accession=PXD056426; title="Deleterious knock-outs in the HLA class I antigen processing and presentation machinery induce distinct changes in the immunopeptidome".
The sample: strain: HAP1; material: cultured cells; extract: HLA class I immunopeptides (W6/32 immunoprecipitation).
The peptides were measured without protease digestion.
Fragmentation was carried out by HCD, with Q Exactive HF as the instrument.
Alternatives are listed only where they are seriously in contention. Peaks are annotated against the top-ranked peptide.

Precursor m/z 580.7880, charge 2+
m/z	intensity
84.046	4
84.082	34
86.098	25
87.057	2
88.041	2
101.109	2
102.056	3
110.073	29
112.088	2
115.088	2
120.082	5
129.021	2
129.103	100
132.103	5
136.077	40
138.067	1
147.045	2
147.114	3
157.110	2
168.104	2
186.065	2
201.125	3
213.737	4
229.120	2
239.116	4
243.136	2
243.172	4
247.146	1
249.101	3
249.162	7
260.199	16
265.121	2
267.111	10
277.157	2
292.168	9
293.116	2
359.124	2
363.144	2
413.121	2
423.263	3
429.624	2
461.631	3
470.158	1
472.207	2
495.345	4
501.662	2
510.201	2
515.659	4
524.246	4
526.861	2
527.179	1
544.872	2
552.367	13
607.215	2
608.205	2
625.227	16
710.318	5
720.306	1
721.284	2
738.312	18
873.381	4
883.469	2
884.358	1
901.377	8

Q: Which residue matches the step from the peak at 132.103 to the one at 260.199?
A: Measured gap 128.096 versus residue mass 128.095: a match to lysine (K).

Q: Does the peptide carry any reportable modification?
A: No modifications to list.

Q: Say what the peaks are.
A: Y immonium (136.08); K-NH3 immonium (84.08); H immonium (110.07); L/I immonium (86.10); b6 (738.31); b5 (625.23); y2 (260.20); b2 (267.11); YK internal (292.17); b7 (901.38); IY-CO internal (249.16); a6 (710.32); y1 (132.10); E-H2O immonium (84.05); y2-NH3 (243.17); a7 (873.38); a2 (239.12); y3 (423.26); DI-CO internal (201.13); b2-H2O (249.10); E immonium (102.06); b5-H2O (607.22); NED internal (359.12); DI internal (229.12); b4 (510.20); b3-H2O (363.14); NEDI internal (472.21); N immonium (87.06); D immonium (88.04); K immonium (101.11); b6-NH3 (721.28); b5-NH3 (608.21); IY internal (277.16); b6-H2O (720.31); b7-NH3 (884.36)

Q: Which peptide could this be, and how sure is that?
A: HENEDIYKL 99%

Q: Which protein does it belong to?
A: Importin subunit alpha-3 (KPNA4, O00629), residues 468 to 476; number of other genes with the same peptide: 1.